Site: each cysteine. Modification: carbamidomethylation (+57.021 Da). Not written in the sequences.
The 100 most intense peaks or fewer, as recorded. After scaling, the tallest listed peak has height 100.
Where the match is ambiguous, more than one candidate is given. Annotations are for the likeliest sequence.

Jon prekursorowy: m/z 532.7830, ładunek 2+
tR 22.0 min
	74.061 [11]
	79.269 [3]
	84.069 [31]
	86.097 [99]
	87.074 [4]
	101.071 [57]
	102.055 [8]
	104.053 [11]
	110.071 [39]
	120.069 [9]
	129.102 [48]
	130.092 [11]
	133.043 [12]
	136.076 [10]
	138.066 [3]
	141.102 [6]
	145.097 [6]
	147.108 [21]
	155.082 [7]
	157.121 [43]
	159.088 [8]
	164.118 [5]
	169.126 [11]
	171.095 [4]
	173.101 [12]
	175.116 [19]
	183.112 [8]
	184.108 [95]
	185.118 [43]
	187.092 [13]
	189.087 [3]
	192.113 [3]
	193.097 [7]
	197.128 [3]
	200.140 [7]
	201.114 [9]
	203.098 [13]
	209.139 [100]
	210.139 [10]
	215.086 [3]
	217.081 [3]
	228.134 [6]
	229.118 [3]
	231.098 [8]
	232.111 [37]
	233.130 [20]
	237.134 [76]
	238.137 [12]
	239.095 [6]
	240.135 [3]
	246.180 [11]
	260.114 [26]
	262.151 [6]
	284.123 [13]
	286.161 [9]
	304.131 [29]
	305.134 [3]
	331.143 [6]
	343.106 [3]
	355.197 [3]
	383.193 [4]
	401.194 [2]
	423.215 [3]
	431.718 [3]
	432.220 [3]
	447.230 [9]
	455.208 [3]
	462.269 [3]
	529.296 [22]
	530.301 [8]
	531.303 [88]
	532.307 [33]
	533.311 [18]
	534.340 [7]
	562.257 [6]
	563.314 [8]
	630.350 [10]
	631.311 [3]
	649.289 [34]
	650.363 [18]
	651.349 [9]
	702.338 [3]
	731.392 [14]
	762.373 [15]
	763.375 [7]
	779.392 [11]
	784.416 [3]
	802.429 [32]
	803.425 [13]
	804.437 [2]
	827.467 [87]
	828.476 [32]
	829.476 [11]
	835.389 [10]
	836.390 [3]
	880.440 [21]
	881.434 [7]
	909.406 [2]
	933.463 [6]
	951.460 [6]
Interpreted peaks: y1 (175.116), y2 (262.151), y4 (462.269), y5 (563.314), y7 (779.392), y8 (880.440), y7-NH3 (762.373), y8-H2O^2 (431.718), y9-H2O (933.463), imm(T) (74.061), imm(L/I) (86.097), imm(E) (102.055), y8-H2O^2 iso1 (432.220), y7-NH3 iso1 (763.375)
Possible sequences:
- IATESTLSSR 90%
Modifications: none; Formula: C43H77N13O18; Calculated monoisotopic mass: 1063.5510 Da; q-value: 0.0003; Protein: mitochondrial processing peptidase (GSMUA_54200.1, A0A804JQM2); Order not shown by the fragments: I1-A2, E4-S5, L7-S8

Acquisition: In terms of species, the sample is from Musa AAB Group. Proteins were cut into peptides with trypsin. Instrument of acquisition: Q Exactive.